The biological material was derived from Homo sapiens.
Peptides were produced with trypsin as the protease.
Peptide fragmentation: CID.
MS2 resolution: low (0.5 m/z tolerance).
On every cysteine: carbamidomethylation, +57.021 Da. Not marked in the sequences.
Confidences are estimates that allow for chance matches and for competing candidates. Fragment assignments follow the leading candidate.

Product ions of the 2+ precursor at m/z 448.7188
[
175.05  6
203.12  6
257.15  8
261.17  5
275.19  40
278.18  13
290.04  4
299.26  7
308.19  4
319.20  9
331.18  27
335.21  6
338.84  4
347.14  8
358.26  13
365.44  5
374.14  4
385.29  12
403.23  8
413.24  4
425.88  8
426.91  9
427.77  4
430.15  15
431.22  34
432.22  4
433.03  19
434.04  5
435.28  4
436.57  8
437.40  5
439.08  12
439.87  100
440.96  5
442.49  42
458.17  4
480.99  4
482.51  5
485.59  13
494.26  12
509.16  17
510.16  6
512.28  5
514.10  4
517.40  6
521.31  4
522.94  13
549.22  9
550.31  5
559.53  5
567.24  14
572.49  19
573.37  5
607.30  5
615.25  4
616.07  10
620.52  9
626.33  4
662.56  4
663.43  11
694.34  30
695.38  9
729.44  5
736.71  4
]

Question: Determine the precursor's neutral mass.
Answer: M = (m/z − 1.00728) × 2 = 895.423 Da.

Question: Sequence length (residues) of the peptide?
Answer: Peptide length = 8 residues.

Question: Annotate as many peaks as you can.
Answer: b2 (203.12), y3 (347.14), b4-18 (385.29), b4 (403.23), precursor-18^2 (439.87), y4 (494.26), y6 (694.34), y6 M+1 (695.38)

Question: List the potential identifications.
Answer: AMSLFGDR
Chance of being right: 0.99
Alternatives: none